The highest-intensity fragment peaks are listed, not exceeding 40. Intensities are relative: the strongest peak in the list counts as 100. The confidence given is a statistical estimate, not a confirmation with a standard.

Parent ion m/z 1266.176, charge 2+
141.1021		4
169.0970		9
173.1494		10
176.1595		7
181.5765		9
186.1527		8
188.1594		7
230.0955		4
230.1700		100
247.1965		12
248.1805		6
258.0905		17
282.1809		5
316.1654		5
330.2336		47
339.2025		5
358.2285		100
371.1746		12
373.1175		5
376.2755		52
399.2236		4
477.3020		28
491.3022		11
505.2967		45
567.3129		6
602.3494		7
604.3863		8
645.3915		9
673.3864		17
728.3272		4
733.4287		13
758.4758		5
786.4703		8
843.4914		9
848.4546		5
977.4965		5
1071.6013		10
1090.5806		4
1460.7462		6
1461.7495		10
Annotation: 141.1021 int PA-CO | 169.0970 int PA | 230.0955 int PC[Carbamidomethyl]-CO | 230.1700 intact tag | 258.0905 int PC[Carbamidomethyl] | 282.1809 int PAL | 316.1654 int FPA | 330.2336 a1 | 339.2025 int PALG | 358.2285 b1 | 371.1746 int PC[Carbamidomethyl]L | 373.1175 int DPC[Carbamidomethyl] | 376.2755 y1 | 399.2236 int LGLD | 477.3020 a2 | 491.3022 y2 | 505.2967 b2 | 567.3129 int PALGLD | 602.3494 b3 | 604.3863 y3 | 645.3915 a4 | 673.3864 b4 | 728.3272 int PC[Carbamidomethyl]LLED | 733.4287 y4 | 758.4758 a5 | 786.4703 b5 | 843.4914 b6 | 848.4546 y5 | 977.4965 y6 | 1071.6013 b8 | 1090.5806 y7 | 1460.7462 y10 | 1461.7495 y10 13C
Shortlist:
1. [TMT6plex]-QFPALGLDPC[Carbamidomethyl]LLEDELDK[TMT6plex]	confident
Mods: a TMT 6/10/11-plex tag on the N-terminus, carbamidomethylation on C10 and a TMT 6/10/11-plex tag on K18
Molecular formula: C108[13C]8H185N23[15N]2O35S
Theoretical neutral mass: 2530.3395 Da
Intensity explained: 91%
From protein: Sodium-dependent neutral amino acid transporter SLC6A17 (Slc6a17, Q8BJI1)
Location: 416-433
Stretches of unproven order: L7-D8, P9-L11

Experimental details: Sample: Mus musculus. The proteins underwent trypsin digestion. Instrument used: Orbitrap Eclipse. Fragmentation used: HCD.